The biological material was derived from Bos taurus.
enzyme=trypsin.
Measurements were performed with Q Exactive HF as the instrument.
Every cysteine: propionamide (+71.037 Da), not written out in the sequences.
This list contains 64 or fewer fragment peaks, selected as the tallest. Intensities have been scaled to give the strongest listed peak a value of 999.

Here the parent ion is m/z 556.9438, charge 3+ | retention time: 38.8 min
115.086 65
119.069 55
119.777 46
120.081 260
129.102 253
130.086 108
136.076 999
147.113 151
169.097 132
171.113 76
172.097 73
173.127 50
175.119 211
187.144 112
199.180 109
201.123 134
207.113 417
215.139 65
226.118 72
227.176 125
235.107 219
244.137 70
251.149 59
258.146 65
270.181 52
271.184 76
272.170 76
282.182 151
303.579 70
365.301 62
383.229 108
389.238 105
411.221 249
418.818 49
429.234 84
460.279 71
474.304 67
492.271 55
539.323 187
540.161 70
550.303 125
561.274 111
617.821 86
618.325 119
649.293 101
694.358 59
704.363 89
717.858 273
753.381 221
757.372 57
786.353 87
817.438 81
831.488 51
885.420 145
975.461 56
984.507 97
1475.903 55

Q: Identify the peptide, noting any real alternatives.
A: {"YAAELHVVHWNSDK": "high"}

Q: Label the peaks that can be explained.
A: 136.076 = imm(Y); 207.113 = a2; 717.858 = y12++; 129.102 = y1-H2O; 753.381 = y13++; 235.107 = b2; 147.113 = y1; 885.420 = y7; 618.325 = y10++ 13C; 561.274 = y9++; 130.086 = y1-NH3; 649.293 = y5; 786.353 = y6; 617.821 = y10++; 251.149 = internal LH

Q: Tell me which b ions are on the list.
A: b2.

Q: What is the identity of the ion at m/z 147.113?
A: That's y1 at m/z 147.113, in other words the last residue (K), charge 1+.

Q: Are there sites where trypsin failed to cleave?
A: None.